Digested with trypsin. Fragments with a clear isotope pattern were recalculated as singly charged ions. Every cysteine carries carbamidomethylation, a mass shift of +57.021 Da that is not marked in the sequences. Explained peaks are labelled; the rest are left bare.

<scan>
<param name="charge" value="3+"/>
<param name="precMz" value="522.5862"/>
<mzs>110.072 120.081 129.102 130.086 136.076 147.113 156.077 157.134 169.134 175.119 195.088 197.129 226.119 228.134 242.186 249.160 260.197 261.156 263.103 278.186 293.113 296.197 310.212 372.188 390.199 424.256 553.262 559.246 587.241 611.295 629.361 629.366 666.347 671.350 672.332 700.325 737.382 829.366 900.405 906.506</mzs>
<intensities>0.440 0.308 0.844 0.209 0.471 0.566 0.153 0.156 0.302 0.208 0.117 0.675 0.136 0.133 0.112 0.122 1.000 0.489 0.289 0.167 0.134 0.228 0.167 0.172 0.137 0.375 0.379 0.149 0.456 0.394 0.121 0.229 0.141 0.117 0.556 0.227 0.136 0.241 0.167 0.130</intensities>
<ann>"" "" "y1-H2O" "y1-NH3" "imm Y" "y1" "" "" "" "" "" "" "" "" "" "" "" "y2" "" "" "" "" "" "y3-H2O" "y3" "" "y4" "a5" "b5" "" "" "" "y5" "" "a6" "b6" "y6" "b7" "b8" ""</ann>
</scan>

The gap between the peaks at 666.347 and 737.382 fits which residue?
Measured gap 71.035 versus residue mass 71.037: a match to alanine (A).

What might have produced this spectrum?
AN(deam)RDEIEALYENK
Confidence: fairly high
Alternatives: -

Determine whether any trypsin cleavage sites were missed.
The peptide has 1, after R3.

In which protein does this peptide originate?
Lamin-C (LOC118270530, A0A2H1V9Y5, Spodoptera frugiperda), residues 283 to 295; the same sequence is also encoded elsewhere (other genes: 1).